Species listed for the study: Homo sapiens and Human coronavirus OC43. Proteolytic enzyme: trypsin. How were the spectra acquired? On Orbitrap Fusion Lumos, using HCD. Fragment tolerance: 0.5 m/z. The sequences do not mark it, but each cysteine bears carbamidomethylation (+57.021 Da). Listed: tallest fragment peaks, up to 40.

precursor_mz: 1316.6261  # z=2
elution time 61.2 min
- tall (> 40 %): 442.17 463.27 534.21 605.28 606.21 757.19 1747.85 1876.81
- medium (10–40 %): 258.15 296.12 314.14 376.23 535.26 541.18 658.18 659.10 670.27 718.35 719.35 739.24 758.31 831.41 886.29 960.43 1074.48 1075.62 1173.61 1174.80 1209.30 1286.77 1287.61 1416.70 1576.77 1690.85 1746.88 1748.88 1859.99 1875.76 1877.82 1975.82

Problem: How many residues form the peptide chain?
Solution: The peptide is 24 residues long.

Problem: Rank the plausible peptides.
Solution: {"TDPSEQVEGNCEIVNELIAASTQK": 0.99}

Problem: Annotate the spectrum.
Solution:
376.23,y3
463.27,y4
534.21,y5
605.28,y6
718.35,y7
831.41,y8
960.43,y9
1074.48,y10
1173.61,y11
1286.77,y12
1746.88,y16
1875.76,y17
314.14,b3
658.18,b6
757.19,b7
886.29,b8
258.15,y2-NH3
296.12,b3-H2O
739.24,b7-H2O
535.26,y5 iso1
606.21,y6 iso1
719.35,y7 iso1
758.31,b7 iso1

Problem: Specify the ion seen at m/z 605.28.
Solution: The signal at m/z 605.28 is annotated y6: the last 6 residues (AASTQK), charge 1+.

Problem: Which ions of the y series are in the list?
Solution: y3, y4, y5, y6, y7, y8, y9, y10, y11, y12, y16 and y17.

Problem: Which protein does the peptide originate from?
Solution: SHC SH2 domain-binding protein 1 (SHCBP1, Q8NEM2, Homo sapiens), residues 602 to 625.

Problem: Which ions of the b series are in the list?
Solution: b3, b6, b7 and b8.